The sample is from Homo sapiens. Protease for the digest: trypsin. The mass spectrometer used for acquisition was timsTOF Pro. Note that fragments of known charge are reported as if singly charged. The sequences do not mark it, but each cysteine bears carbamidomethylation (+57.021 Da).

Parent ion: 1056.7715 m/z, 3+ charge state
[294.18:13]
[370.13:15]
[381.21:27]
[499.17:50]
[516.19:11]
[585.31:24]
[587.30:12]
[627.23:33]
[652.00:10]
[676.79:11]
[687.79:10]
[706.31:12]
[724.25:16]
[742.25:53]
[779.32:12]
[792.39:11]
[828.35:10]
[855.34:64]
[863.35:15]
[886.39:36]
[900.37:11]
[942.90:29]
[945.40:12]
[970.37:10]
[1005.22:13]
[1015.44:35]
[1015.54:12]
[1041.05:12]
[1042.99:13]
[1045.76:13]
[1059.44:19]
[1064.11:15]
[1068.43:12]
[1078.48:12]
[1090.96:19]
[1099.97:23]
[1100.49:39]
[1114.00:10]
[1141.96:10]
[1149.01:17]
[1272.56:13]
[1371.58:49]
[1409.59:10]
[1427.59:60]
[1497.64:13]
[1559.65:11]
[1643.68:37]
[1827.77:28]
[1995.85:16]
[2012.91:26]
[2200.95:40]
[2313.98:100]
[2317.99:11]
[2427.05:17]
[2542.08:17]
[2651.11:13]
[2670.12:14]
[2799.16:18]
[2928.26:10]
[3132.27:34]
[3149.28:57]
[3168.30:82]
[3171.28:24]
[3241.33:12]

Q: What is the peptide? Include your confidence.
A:
#1 [-17.0265]-QEEEQDLDGEKGPSSEGPEEEDGEGFSFK (prob. 99%)

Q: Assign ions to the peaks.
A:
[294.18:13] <y_2+>
[370.13:15] <b_3+>
[381.21:27] <y_3+>
[499.17:50] <b_4+>
[516.19:11] <int EEEQ>
[585.31:24] <y_5+>
[587.30:12] <n/a>
[627.23:33] <b_5+>
[652.00:10] <n/a>
[676.79:11] <y_12-H2O++>
[687.79:10] <n/a>
[706.31:12] <n/a>
[724.25:16] <b_6-H2O+>
[742.25:53] <b_6+>
[779.32:12] <n/a>
[792.39:11] <n/a>
[828.35:10] <n/a>
[855.34:64] <b_7+>
[863.35:15] <n/a>
[886.39:36] <y_8+>
[900.37:11] <n/a>
[942.90:29] <y_18++>
[945.40:12] <n/a>
[970.37:10] <b_8+>
[1005.22:13] <n/a>
[1015.44:35] <y_9+>
[1015.54:12] <n/a>
[1041.05:12] <n/a>
[1042.99:13] <n/a>
[1045.76:13] <n/a>
[1059.44:19] <n/a>
[1064.11:15] <n/a>
[1068.43:12] <b_20-H2O++>
[1078.48:12] <n/a>
[1090.96:19] <y_21-H2O++>
[1099.97:23] <y_21++>
[1100.49:39] <n/a>
[1114.00:10] <n/a>
[1141.96:10] <b_21++>
[1149.01:17] <n/a>
[1272.56:13] <n/a>
[1371.58:49] <n/a>
[1409.59:10] <y_13-H2O+>
[1427.59:60] <y_13+>
[1497.64:13] <n/a>
[1559.65:11] <n/a>
[1643.68:37] <y_15+>
[1827.77:28] <y_17+>
[1995.85:16] <y_19-NH3+>
[2012.91:26] <y_19+>
[2200.95:40] <n/a>
[2313.98:100] <y_22+>
[2317.99:11] <n/a>
[2427.05:17] <y_23+>
[2542.08:17] <y_24+>
[2651.11:13] <n/a>
[2670.12:14] <y_25+>
[2799.16:18] <y_26+>
[2928.26:10] <y_27+>
[3132.27:34] <n/a>
[3149.28:57] <n/a>
[3168.30:82] <precursor+>
[3171.28:24] <n/a>
[3241.33:12] <n/a>

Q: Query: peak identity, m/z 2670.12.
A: For m/z 2670.12, the assignment is y_25+: the last 25 residues (QDLDGEKGPSSEGPEEEDGEGFSFK), charge 1+.

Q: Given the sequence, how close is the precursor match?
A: The m/z should be 1056.7690 in theory, so the error is +2.4 ppm.

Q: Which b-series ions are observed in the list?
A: b3, b4, b5, b6, b7, b8 and b21.

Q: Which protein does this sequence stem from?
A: Matrix-remodeling-associated protein 7 (MXRA7, P84157), residues 114 to 142.